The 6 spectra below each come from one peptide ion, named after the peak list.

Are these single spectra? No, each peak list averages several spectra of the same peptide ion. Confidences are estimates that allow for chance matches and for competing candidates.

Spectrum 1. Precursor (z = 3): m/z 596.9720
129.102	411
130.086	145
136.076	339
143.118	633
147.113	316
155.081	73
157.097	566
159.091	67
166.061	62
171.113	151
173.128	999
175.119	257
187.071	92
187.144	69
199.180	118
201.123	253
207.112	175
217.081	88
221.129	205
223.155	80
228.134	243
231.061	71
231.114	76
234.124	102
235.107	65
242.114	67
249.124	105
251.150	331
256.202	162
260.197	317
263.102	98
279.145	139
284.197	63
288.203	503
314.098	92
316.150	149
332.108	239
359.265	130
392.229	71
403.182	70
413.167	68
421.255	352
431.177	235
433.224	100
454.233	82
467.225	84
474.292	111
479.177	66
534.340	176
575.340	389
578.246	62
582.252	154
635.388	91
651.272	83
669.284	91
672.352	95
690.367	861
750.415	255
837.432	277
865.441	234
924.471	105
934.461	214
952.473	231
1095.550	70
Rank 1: (+57.02)-IIHLTDDSFDTDVLK (fairly high, 95%); or IIH(+57.02)LTDDSFDTDVLK (very low, 5%)
Localization is not certain.
Modified residues: carbamidomethylation on the N-terminus | Theoretical neutral mass: 1787.8941 Da | Share of listed intensity explained: 60% | Bond coverage: 14 of 14 | From protein: Thioredoxin 1 (trxA, P0AA25) | Order not fixed by the main ion series: none
Fragment assignments, taking the likeliest candidate:
129.102	411	y_1-H2O
130.086	145	y_1-NH3
136.076	339	unknown
143.118	633	a_1
147.113	316	y_1
155.081	73	unknown
157.097	566	unknown
159.091	67	unknown
166.061	62	unknown
171.113	151	b_1
173.128	999	unknown
175.119	257	unknown
187.071	92	unknown
187.144	69	unknown
199.180	118	unknown
201.123	253	unknown
207.112	175	int(SF-CO)
217.081	88	int(TD)
221.129	205	unknown
223.155	80	int(IH-CO)
228.134	243	unknown
231.061	71	int(DD)
231.114	76	unknown
234.124	102	unknown
235.107	65	int(SF)
242.114	67	unknown
249.124	105	unknown
251.150	331	int(IH)
256.202	162	a_2
260.197	317	y_2
263.102	98	int(FD)
279.145	139	unknown
284.197	63	b_2
288.203	503	unknown
314.098	92	int(TDD-H2O)
316.150	149	int(TDV)
332.108	239	int(TDD)
359.265	130	y_3
392.229	71	unknown
403.182	70	unknown
413.167	68	unknown
421.255	352	b_3
431.177	235	int(DTDV)
433.224	100	b_7++
454.233	82	unknown
467.225	84	int(HLTD)
474.292	111	y_4
479.177	66	int(FDTD)
534.340	176	b_4
575.340	389	y_5
578.246	62	unknown
582.252	154	unknown
635.388	91	b_5
651.272	83	unknown
669.284	91	unknown
672.352	95	y_6-H2O
690.367	861	y_6
750.415	255	b_6
837.432	277	y_7
865.441	234	b_7
924.471	105	y_8
934.461	214	b_8-H2O
952.473	231	b_8
1095.550	70	unknown

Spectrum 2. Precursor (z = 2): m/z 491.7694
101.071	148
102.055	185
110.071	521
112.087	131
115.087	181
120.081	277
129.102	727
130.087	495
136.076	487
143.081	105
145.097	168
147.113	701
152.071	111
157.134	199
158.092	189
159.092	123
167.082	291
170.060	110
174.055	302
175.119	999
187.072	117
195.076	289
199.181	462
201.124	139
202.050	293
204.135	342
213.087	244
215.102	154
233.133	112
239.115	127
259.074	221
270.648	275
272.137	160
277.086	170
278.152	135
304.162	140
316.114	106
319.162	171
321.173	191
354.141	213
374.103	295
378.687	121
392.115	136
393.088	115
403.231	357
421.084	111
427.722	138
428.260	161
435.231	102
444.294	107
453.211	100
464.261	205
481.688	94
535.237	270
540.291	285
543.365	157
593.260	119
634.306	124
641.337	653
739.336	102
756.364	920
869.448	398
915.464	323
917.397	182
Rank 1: ILDTHVER (high, 99%)
Modified residues: none | Theoretical neutral mass: 981.5243 Da | Share of listed intensity explained: 39% | Bond coverage: 7 of 7 | From protein: ABC transporter ATP-binding/permease protein YojI (yojI, P33941) | Order not fixed by the main ion series: none
Fragment assignments:
101.071	148	unknown
102.055	185	imm(E)
110.071	521	imm(H)
112.087	131	imm(R-NH3)
115.087	181	unknown
120.081	277	unknown
129.102	727	unknown
130.087	495	unknown
136.076	487	unknown
143.081	105	unknown
145.097	168	unknown
147.113	701	unknown
152.071	111	unknown
157.134	199	unknown
158.092	189	y_1-NH3
159.092	123	unknown
167.082	291	unknown
170.060	110	unknown
174.055	302	unknown
175.119	999	y_1
187.072	117	unknown
195.076	289	unknown
199.181	462	a_2
201.124	139	unknown
202.050	293	unknown
204.135	342	unknown
213.087	244	unknown
215.102	154	unknown
233.133	112	unknown
239.115	127	unknown
259.074	221	unknown
270.648	275	y_4++
272.137	160	unknown
277.086	170	unknown
278.152	135	unknown
304.162	140	y_2
316.114	106	unknown
319.162	171	unknown
321.173	191	y_5++
354.141	213	int(DTH)
374.103	295	unknown
378.687	121	y_6++
392.115	136	unknown
393.088	115	unknown
403.231	357	y_3
421.084	111	unknown
427.722	138	unknown
428.260	161	unknown
435.231	102	y_7++
444.294	107	unknown
453.211	100	int(DTHV)
464.261	205	unknown
481.688	94	unknown
535.237	270	unknown
540.291	285	y_4
543.365	157	unknown
593.260	119	unknown
634.306	124	unknown
641.337	653	y_5
739.336	102	y_6-NH3
756.364	920	y_6
869.448	398	y_7
915.464	323	unknown
917.397	182	unknown

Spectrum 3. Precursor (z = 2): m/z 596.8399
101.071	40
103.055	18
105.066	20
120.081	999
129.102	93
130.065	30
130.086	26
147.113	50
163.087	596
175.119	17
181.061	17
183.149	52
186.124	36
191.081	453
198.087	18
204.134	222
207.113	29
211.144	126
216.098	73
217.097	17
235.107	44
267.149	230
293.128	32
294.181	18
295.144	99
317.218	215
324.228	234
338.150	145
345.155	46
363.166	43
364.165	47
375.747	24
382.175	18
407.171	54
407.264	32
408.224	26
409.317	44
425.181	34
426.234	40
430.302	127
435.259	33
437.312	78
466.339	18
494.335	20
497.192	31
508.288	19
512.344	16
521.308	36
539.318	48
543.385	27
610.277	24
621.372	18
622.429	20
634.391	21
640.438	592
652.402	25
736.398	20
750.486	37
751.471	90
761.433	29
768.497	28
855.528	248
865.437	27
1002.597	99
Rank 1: (+43.01)-FFSQPLLLGK (high, 99%)
Modified residues: carbamylation on the N-terminus | Theoretical neutral mass: 1191.6652 Da | Share of listed intensity explained: 82% | Bond coverage: 9 of 9 | From protein: Malate dehydrogenase (mdh, P61889) | Order not fixed by the main ion series: none
Fragment assignments:
101.071	40	imm(Q)
103.055	18	unknown
105.066	20	unknown
120.081	999	imm(F)
129.102	93	y_1-H2O
130.065	30	unknown
130.086	26	y_1-NH3
147.113	50	y_1
163.087	596	a_1
175.119	17	unknown
181.061	17	unknown
183.149	52	int(PL-CO)
186.124	36	y_2-H2O
191.081	453	b_1
198.087	18	int(SQ-H2O)
204.134	222	y_2
207.113	29	int(FS-CO)
211.144	126	int(PL)
216.098	73	int(SQ)
217.097	17	int(FS-H2O)
235.107	44	int(FS)
267.149	230	unknown
293.128	32	unknown
294.181	18	unknown
295.144	99	unknown
317.218	215	y_3
324.228	234	int(PLL)
338.150	145	b_2
345.155	46	int(FSQ-H2O)
363.166	43	int(FSQ)
364.165	47	unknown
375.747	24	unknown
382.175	18	unknown
407.171	54	b_3-H2O
407.264	32	unknown
408.224	26	unknown
409.317	44	unknown
425.181	34	b_3
426.234	40	int(SQPL)
430.302	127	y_4
435.259	33	unknown
437.312	78	int(PLLL)
466.339	18	unknown
494.335	20	int(PLLLG)
497.192	31	unknown
508.288	19	unknown
512.344	16	unknown
521.308	36	unknown
539.318	48	unknown
543.385	27	y_5
610.277	24	unknown
621.372	18	unknown
622.429	20	unknown
634.391	21	unknown
640.438	592	y_6
652.402	25	unknown
736.398	20	unknown
750.486	37	unknown
751.471	90	y_7-NH3
761.433	29	unknown
768.497	28	y_7
855.528	248	y_8
865.437	27	unknown
1002.597	99	y_9

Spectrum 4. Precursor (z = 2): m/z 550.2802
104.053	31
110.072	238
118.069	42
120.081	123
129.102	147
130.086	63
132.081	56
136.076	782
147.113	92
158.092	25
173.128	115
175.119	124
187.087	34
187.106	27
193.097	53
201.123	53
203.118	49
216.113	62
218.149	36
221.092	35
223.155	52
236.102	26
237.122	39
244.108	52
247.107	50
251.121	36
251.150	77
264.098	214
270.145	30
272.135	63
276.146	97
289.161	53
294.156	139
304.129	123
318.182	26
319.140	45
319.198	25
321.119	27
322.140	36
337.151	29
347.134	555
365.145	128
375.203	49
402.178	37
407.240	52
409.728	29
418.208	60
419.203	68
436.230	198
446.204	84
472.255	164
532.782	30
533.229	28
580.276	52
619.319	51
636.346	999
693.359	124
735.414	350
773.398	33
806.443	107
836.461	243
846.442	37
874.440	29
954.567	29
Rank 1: (+43.01)-GYTVSIFNR (high, 99%)
Modified residues: carbamylation on the N-terminus | Theoretical neutral mass: 1098.5458 Da | Share of listed intensity explained: 63% | Bond coverage: 6 of 8 | From protein: 6-phosphogluconate dehydrogenase, decarboxylating (gnd, P00350) | Order not fixed by the main ion series: G1-Y2, S5-I6
Fragment assignments:
104.053	31	unknown
110.072	238	unknown
118.069	42	unknown
120.081	123	imm(F)
129.102	147	unknown
130.086	63	unknown
132.081	56	unknown
136.076	782	imm(Y)
147.113	92	unknown
158.092	25	y_1-NH3
173.128	115	int(TV-CO)
175.119	124	y_1
187.087	34	unknown
187.106	27	int(VS)
193.097	53	unknown
201.123	53	int(TV)
203.118	49	unknown
216.113	62	unknown
218.149	36	unknown
221.092	35	unknown
223.155	52	unknown
236.102	26	a_2
237.122	39	unknown
244.108	52	unknown
247.107	50	unknown
251.121	36	unknown
251.150	77	unknown
264.098	214	b_2
270.145	30	unknown
272.135	63	y_2-NH3
276.146	97	unknown
289.161	53	y_2
294.156	139	unknown
304.129	123	unknown
318.182	26	unknown
319.140	45	unknown
319.198	25	unknown
321.119	27	unknown
322.140	36	unknown
337.151	29	a_3
347.134	555	b_3-H2O
365.145	128	b_3
375.203	49	int(IFN)
402.178	37	unknown
407.240	52	unknown
409.728	29	y_7-H2O++
418.208	60	unknown
419.203	68	y_3-NH3
436.230	198	y_3
446.204	84	b_4-H2O
472.255	164	unknown
532.782	30	unknown
533.229	28	b_5-H2O
580.276	52	unknown
619.319	51	y_5-NH3
636.346	999	y_5
693.359	124	unknown
735.414	350	y_6
773.398	33	unknown
806.443	107	unknown
836.461	243	y_7
846.442	37	unknown
874.440	29	unknown
954.567	29	unknown

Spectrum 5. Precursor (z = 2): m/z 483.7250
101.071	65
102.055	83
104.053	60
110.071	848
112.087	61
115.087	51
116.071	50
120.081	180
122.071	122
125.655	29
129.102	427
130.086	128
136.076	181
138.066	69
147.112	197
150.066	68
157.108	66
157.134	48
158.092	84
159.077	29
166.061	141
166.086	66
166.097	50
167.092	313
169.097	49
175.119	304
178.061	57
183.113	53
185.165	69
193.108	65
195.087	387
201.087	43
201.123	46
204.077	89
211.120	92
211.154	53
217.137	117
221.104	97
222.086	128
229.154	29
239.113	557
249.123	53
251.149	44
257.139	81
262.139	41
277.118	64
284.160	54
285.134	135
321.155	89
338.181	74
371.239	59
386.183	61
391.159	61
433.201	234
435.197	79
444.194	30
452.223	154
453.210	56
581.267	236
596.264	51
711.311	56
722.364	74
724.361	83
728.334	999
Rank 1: THFENYR (high, 99%)
Modified residues: none | Theoretical neutral mass: 965.4355 Da | Share of listed intensity explained: 58% | Bond coverage: 6 of 6 | From protein: Putative lipopolysaccharide heptosyltransferase 4 (waaU, P27242) | Order not fixed by the main ion series: none
Fragment assignments:
101.071	65	unknown
102.055	83	imm(E)
104.053	60	unknown
110.071	848	imm(H)
112.087	61	imm(R-NH3)
115.087	51	unknown
116.071	50	unknown
120.081	180	imm(F)
122.071	122	unknown
125.655	29	unknown
129.102	427	unknown
130.086	128	unknown
136.076	181	imm(Y)
138.066	69	unknown
147.112	197	unknown
150.066	68	unknown
157.108	66	y_1-H2O
157.134	48	unknown
158.092	84	y_1-NH3
159.077	29	unknown
166.061	141	unknown
166.086	66	unknown
166.097	50	unknown
167.092	313	unknown
169.097	49	unknown
175.119	304	y_1
178.061	57	unknown
183.113	53	unknown
185.165	69	unknown
193.108	65	unknown
195.087	387	unknown
201.087	43	unknown
201.123	46	unknown
204.077	89	unknown
211.120	92	a_2
211.154	53	unknown
217.137	117	unknown
221.104	97	b_2-H2O
222.086	128	unknown
229.154	29	unknown
239.113	557	b_2
249.123	53	int(FE-CO)
251.149	44	unknown
257.139	81	int(HF-CO)
262.139	41	unknown
277.118	64	int(FE)
284.160	54	unknown
285.134	135	int(HF)
321.155	89	y_2-NH3
338.181	74	y_2
371.239	59	unknown
386.183	61	b_3
391.159	61	int(FEN)
433.201	234	y_6++
435.197	79	y_3-NH3
444.194	30	unknown
452.223	154	y_3
453.210	56	unknown
581.267	236	y_4
596.264	51	unknown
711.311	56	y_5-NH3
722.364	74	unknown
724.361	83	unknown
728.334	999	y_5

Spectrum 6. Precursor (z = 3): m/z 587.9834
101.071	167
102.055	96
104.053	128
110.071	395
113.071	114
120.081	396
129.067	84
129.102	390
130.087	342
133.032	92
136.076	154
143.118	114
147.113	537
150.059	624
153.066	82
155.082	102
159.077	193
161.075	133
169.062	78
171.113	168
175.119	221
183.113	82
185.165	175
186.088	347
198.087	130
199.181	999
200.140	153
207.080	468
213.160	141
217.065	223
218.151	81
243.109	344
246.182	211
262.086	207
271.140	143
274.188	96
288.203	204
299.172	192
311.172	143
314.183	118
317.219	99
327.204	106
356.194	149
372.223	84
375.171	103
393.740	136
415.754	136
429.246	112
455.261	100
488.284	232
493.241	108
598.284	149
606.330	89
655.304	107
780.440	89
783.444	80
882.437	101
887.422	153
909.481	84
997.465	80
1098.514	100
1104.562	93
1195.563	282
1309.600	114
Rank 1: ILLINPTDSDAVGNAVK with a sodium ion in place of a proton (+21.982 Da); the site is not settled (high, 99%)
From protein: Ribose import binding protein RbsB (rbsB, P02925)
Fragment assignments:
101.071	167	unknown
102.055	96	unknown
104.053	128	unknown
110.071	395	unknown
113.071	114	unknown
120.081	396	unknown
129.067	84	unknown
129.102	390	y_1-H2O
130.087	342	y_1-NH3
133.032	92	unknown
136.076	154	unknown
143.118	114	unknown
147.113	537	y_1
150.059	624	unknown
153.066	82	unknown
155.082	102	unknown
159.077	193	unknown
161.075	133	unknown
169.062	78	unknown
171.113	168	unknown
175.119	221	unknown
183.113	82	unknown
185.165	175	unknown
186.088	347	unknown
198.087	130	unknown
199.181	999	a_2
200.140	153	unknown
207.080	468	unknown
213.160	141	unknown
217.065	223	unknown
218.151	81	unknown
243.109	344	int(GNA)
246.182	211	y_2
262.086	207	unknown
271.140	143	int(VGN)
274.188	96	unknown
288.203	204	unknown
299.172	192	unknown
311.172	143	unknown
314.183	118	unknown
317.219	99	y_3
327.204	106	unknown
356.194	149	unknown
372.223	84	unknown
375.171	103	unknown
393.740	136	unknown
415.754	136	unknown
429.246	112	unknown
455.261	100	unknown
488.284	232	y_5
493.241	108	unknown
598.284	149	y_12++
606.330	89	unknown
655.304	107	y_13++
780.440	89	unknown
783.444	80	unknown
882.437	101	y_9
887.422	153	unknown
909.481	84	unknown
997.465	80	y_10
1098.514	100	y_11
1104.562	93	b_10
1195.563	282	y_12
1309.600	114	y_13

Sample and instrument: Source organism: Escherichia coli. Fragmentation mode: HCD.